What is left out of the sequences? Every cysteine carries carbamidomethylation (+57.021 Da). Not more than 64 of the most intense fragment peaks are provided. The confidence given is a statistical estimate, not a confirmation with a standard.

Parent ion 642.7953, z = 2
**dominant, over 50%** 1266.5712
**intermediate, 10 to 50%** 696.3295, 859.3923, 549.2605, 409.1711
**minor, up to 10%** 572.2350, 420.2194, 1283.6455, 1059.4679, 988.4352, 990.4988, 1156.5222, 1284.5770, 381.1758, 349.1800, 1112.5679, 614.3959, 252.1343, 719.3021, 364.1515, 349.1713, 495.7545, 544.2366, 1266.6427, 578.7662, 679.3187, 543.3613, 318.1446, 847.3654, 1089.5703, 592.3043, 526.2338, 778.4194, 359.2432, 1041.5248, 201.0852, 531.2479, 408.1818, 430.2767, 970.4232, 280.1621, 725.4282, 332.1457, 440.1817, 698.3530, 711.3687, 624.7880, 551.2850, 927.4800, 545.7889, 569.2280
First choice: QPAEYFEASSR (0.99)
PTMs: none | Matched intensity: 46% | Cleavages seen: 8 of 10 | Organism: Caulobacter vibrioides | Precursor neutral mass: 1283.576 Da | Termini: one end was not made by the enzyme | Residues whose order the peaks leave open: S9-R11
Explained peaks: 349.1800 y3, 420.2194 y4, 549.2605 y5, 696.3295 y6, 859.3923 y7, 988.4352 y8, 1059.4679 y9, 1156.5222 y10, 578.7662 y10^2, 531.2479 y5-18, 970.4232 y8-18, 409.1711 b4-17, 572.2350 b5-17, 719.3021 b6-17, 847.3654 b7-18, 1284.5770 precursor, 201.0852 int(AE), 364.1515 int(AEY), 440.1817 int(EYF)

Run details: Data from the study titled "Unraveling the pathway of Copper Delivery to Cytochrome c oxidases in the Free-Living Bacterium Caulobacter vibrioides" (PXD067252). organism=Caulobacter vibrioides NA1000. Cleavage enzyme: trypsin. The spectra were recorded on timsTOF Pro.